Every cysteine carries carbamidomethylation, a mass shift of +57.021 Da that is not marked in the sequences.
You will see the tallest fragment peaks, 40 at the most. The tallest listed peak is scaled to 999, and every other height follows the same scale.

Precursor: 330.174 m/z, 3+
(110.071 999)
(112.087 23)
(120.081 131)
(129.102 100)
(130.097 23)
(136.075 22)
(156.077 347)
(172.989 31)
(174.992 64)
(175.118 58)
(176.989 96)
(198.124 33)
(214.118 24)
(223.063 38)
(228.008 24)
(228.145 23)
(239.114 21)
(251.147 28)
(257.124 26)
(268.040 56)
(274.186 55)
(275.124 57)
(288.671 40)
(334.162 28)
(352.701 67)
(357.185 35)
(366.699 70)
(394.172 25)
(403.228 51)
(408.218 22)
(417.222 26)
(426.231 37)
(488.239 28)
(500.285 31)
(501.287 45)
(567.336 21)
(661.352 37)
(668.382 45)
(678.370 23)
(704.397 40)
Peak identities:
y1: 156.077
y2: 257.124
y9++: 426.231
b7: 661.352
b8++: 366.699
b9++: 417.222
y2-H2O: 239.114
b3-NH3: 334.162
b5-NH3: 488.239
b9-H2O++: 408.218
internal-GVG: 214.118
Imm-H: 110.071
Imm-R-NH3: 112.087
Putative IDs:
1. HGRPGVGATH (0.90)
Modifications: none
Calculated monoisotopic mass: 987.4999 Da
Share of listed intensity explained: 57%
Bond coverage: 4 of 9
Order not fixed by the main ion series: G2-G7

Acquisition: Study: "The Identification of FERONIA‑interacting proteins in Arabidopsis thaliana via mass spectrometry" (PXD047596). Organism: Arabidopsis thaliana. The proteins were cleaved with trypsin. Run on Q Exactive HF-X, fragmented with HCD.